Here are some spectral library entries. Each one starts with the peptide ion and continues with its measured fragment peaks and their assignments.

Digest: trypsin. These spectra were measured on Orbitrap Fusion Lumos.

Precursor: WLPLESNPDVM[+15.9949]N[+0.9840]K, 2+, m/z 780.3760
136.076 <486>
143.118 <262>
147.113 <292> (y1)
157.134 <155>
159.092 <343> (Imm-W)
171.114 <171>
173.092 <188>
173.128 <213>
175.119 <253>
183.149 <928>
185.129 <276>
187.088 <119>
197.128 <149>
200.143 <281>
201.124 <190>
211.145 <550>
212.140 <133>
213.087 <113>
215.139 <137>
217.082 <119>
221.092 <167>
226.119 <230>
230.078 <128>
255.150 <557>
269.125 <161>
272.176 <1000> (a2)
288.119 <139>
300.170 <212> (b2)
312.158 <115> (int PDV)
340.187 <311> (int PLE)
345.215 <171>
350.137 <131>
356.232 <133>
398.171 <134>
409.176 <333> (y3)
427.221 <130> (int PLES)
508.245 <246> (y4)
541.262 <143> (int PLESN)
549.303 <111>
598.796 <165> (y11-64^2)
606.286 <140>
630.795 <394> (y11^2)
638.309 <176>
656.326 <443> (y6-64)
720.325 <893> (y6)
753.341 <132>
760.376 <119>
796.381 <433>
834.385 <188>
857.400 <228> (y8-64)
866.475 <155>
911.496 <492>
921.400 <389> (y8)
943.464 <222>
944.513 <175>
953.456 <122>
986.447 <368> (y9-64)
1050.443 <543> (y9)
1099.530 <180> (y10-64)
1114.499 <269>
1163.525 <313> (y10)
1196.579 <580> (y11-64)
1211.559 <322>
1260.579 <657> (y11)
Match confidence: high

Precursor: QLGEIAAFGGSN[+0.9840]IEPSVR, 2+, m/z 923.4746
147.113 <164>
159.092 <93>
175.119 <454> (y1)
178.284 <252>
185.092 <156> (int PS)
187.072 <357> (int GE)
196.145 <192>
197.129 <177>
199.182 <94>
201.123 <266> (int N[+0.9840]I-28)
214.155 <289> (a2)
216.099 <131>
224.139 <96> (b2-18)
227.176 <131>
229.119 <492> (int N[+0.9840]I)
240.137 <85>
242.150 <289> (b2)
254.149 <123>
279.136 <78>
299.172 <98> (b3)
300.156 <261> (int LGE)
331.133 <89>
342.204 <172>
361.179 <88>
410.203 <165> (b4-18)
411.192 <235> (b4-17)
423.166 <106>
428.213 <157> (b4)
441.249 <126> (y4-17)
458.273 <793> (y4)
495.292 <84>
496.278 <94>
523.291 <84> (b5-18)
524.276 <155> (b5-17)
575.322 <90>
655.270 <87>
678.306 <101>
700.399 <400> (y6)
782.361 <82>
818.411 <114>
825.385 <151>
838.075 <87>
896.411 <125>
914.464 <196> (precursor-18^2)
959.476 <198> (y9)
995.468 <98>
1006.976 <104>
1007.494 <119>
1016.498 <796> (y10)
1064.499 <172>
1122.500 <137>
1157.541 <629>
1163.568 <850> (y11)
1195.560 <105>
1214.075 <254>
1234.605 <745> (y12)
1256.625 <176>
1305.643 <1000> (y13)
1342.618 <220>
1373.677 <109>
1384.669 <160>
1418.729 <264> (y14)
1528.720 <105>
1604.780 <231> (y16)
Match confidence: high

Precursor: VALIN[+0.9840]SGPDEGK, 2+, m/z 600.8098
110.071 <70>
120.080 <261>
129.102 <430> (y1-18)
130.086 <75> (y1-17)
136.075 <288>
143.118 <264> (a2)
147.112 <149> (y1)
154.097 <71>
155.082 <64> (int GP)
171.112 <605> (b2)
172.108 <51>
173.128 <115>
175.119 <198>
182.092 <95>
185.128 <79> (int AL)
199.180 <250> (int LI-28)
200.103 <82>
201.123 <89>
204.134 <139> (y2)
213.087 <51> (int PD)
217.134 <50>
227.176 <68> (int LI)
232.139 <75>
235.108 <189>
239.175 <137>
244.165 <51>
249.160 <70>
260.197 <55>
263.101 <70>
284.197 <399> (b3)
315.166 <79> (y3-18)
333.178 <89> (y3)
342.131 <48> (int PDE)
345.224 <194>
359.204 <64>
469.235 <68>
542.772 <56>
545.258 <161> (y5)
591.265 <198>
623.319 <66>
624.322 <76>
625.320 <76>
673.355 <48>
674.367 <129>
689.310 <493> (y7)
738.343 <115>
739.348 <115>
786.326 <60> (y8-18)
788.397 <57>
789.391 <119>
793.388 <105>
804.338 <1000> (y8)
868.387 <50>
869.392 <116>
899.408 <59> (y9-18)
910.473 <47>
917.422 <621> (y9)
937.464 <97>
956.454 <81>
999.432 <66>
1000.426 <175>
1030.505 <317> (y10)
1071.474 <82>
1101.548 <144> (y11)
Match confidence: high

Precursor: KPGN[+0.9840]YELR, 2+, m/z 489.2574
101.071 <34>
101.107 <102> (a1)
102.055 <65> (Imm-E)
110.071 <84>
120.081 <68>
129.092 <69>
129.102 <1000>
130.086 <181>
136.075 <63> (Imm-Y)
137.570 <39>
147.113 <277>
155.082 <51> (int PG)
173.128 <113>
175.119 <213> (y1)
178.286 <103>
201.124 <79>
204.135 <62>
217.083 <53>
218.150 <74>
226.119 <67>
226.155 <67> (b2)
239.150 <69>
246.470 <39>
256.178 <68>
261.157 <75>
270.109 <59> (int PGN[+0.9840])
288.204 <183> (y2)
400.986 <49>
418.995 <119>
425.211 <186> (y7^2)
439.223 <50>
480.252 <206> (precursor-18^2)
480.747 <154> (precursor-17^2)
515.322 <90>
580.312 <150> (y4)
688.381 <138>
695.336 <62> (y5)
716.370 <140>
735.369 <52>
752.361 <308> (y6)
759.409 <56>
776.434 <57>
830.418 <109>
831.409 <131> (y7-18)
848.442 <151>
849.416 <997> (y7)
Match confidence: high

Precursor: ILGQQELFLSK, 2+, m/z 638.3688
120.081 <295> (Imm-F)
128.107 <99>
129.102 <423> (y1-18)
130.087 <103> (y1-17)
136.076 <273>
143.118 <124>
147.113 <230> (y1)
159.092 <92>
171.113 <103>
173.129 <393>
175.072 <83>
175.119 <363>
183.113 <179>
185.165 <107>
186.088 <99>
187.145 <235>
197.129 <93>
199.181 <846> (a2)
200.140 <84>
201.124 <428>
203.067 <159>
213.161 <84>
215.140 <212>
227.176 <286> (b2)
234.146 <235> (y2)
242.151 <139>
243.135 <145>
244.094 <133>
260.126 <106>
288.205 <106>
296.199 <161>
316.151 <154>
345.217 <80>
346.218 <96>
347.231 <157> (y3)
374.214 <81>
375.237 <292>
472.250 <123>
488.322 <532>
494.301 <284> (y4)
586.357 <84>
587.389 <364>
607.384 <151> (y5)
617.364 <85>
716.432 <227>
718.413 <406> (y6-18)
736.427 <176> (y6)
816.422 <159>
830.476 <697>
833.440 <806>
847.460 <136> (y7-17)
864.486 <280> (y7)
942.510 <89>
943.485 <134>
944.476 <296>
959.520 <474>
961.500 <652>
975.497 <97>
1032.543 <109> (y9-17)
1049.568 <1000> (y9)
1072.602 <94>
1074.580 <405>
1162.650 <176> (y10)
1175.619 <125>
Match confidence: high